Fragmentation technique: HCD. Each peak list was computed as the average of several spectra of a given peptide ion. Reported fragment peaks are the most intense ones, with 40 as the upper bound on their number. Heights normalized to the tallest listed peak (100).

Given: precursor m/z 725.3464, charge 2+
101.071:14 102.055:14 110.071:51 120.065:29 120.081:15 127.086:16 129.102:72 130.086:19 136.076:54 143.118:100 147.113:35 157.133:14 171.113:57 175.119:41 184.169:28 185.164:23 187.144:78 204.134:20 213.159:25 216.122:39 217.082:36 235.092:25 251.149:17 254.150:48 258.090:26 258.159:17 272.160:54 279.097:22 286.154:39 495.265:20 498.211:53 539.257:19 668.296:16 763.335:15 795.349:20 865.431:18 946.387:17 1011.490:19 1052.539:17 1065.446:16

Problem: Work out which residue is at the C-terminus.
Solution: Threonine (T).

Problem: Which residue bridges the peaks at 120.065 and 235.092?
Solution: Delta = 115.027; match: aspartate (D) (residue mass 115.027).

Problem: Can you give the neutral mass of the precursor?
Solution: It is 1448.678 Da, since (m/z − 1.00728) × 2 gives that value.

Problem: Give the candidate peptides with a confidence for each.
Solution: GITINTSHVEYDT - 99%

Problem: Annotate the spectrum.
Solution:
ion	m/z
y1-H2O	102.055
immonium H	110.071
y1	120.065
immonium Y	136.076
a2	143.118
b2	171.113
y2-H2O	217.082
y2	235.092
b3-H2O	254.150
b3	272.160
int(YD)	279.097
b10	1052.539
y9	1065.446